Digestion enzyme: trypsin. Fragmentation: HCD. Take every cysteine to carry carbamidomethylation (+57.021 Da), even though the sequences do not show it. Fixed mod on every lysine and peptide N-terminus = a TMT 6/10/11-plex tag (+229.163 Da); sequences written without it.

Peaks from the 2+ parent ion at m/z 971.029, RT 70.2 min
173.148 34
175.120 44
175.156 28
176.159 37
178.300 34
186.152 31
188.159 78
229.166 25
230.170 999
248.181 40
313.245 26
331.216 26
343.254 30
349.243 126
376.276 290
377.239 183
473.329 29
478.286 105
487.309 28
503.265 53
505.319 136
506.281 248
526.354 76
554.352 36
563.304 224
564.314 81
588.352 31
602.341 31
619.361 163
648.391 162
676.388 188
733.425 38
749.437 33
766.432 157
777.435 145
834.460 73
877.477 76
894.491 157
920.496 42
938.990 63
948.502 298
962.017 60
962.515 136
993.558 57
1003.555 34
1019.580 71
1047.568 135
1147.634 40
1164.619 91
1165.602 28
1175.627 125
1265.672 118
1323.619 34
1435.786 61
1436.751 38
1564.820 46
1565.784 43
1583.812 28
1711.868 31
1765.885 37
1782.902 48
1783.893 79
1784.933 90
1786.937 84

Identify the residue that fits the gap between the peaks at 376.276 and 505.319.
Subtraction gives 129.043, which matches the residue mass of glutamate (E) (129.043).

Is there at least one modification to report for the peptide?
No, nothing to report.

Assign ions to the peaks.
230.170  intact tag
349.243  a1
376.276  y1
377.239  b1
478.286  a2
487.309  y2-H2O
505.319  y2
506.281  b2
563.304  b3
602.341  y3-NH3
619.361  y3
648.391  a4
676.388  b4
749.437  a5
766.432  y4
777.435  b5
834.460  b6
894.491  y5
948.502  b7
962.017  precursor-H2O++
962.515  precursor-NH3++
993.558  y6
1019.580  a8
1047.568  b8
1147.634  a9
1164.619  y8
1175.627  b9
1265.672  y9
1435.786  y11
1436.751  b11
1564.820  y12
1565.784  b12

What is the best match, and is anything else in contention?
FEGLTGNVQFNEK
Confidence in the match: confident, 99%

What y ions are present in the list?
y1, y2, y3, y4, y5, y6, y8, y9, y11 and y12.

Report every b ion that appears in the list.
b1, b2, b3, b4, b5, b6, b7, b8, b9, b11 and b12.

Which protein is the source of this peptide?
Glutamate receptor 1 (GRIA1, P42261, Homo sapiens), residues 346 to 358 (not unique: other genes encoding it, 1).